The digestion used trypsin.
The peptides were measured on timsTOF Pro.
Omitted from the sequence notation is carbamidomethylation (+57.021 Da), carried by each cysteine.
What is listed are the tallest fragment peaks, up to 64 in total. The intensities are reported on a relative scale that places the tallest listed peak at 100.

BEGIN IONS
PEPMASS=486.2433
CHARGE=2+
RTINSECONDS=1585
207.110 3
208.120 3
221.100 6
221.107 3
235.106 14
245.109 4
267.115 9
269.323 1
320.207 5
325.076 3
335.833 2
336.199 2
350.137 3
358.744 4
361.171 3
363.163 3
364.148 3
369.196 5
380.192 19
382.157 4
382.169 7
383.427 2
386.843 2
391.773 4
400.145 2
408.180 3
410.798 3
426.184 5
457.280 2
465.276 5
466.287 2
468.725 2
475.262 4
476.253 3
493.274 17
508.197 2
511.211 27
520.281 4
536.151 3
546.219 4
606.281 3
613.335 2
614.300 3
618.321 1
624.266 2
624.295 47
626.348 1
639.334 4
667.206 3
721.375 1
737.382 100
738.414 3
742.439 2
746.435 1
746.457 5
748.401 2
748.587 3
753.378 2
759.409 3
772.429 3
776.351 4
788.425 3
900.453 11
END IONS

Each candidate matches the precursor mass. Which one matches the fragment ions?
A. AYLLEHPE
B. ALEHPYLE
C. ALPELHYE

A
The b and y ion matches total 8 for A, 1 for B and 1 for C.

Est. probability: 99%
Annotated peaks: a2 207.110; b2 235.106; y2 245.109; y6^2 369.196; LEH internal 380.192; y3 382.169; LLEH internal 493.274; y4 511.211; y5-H2O 606.281; y5 624.295; y6 737.382; y7 900.453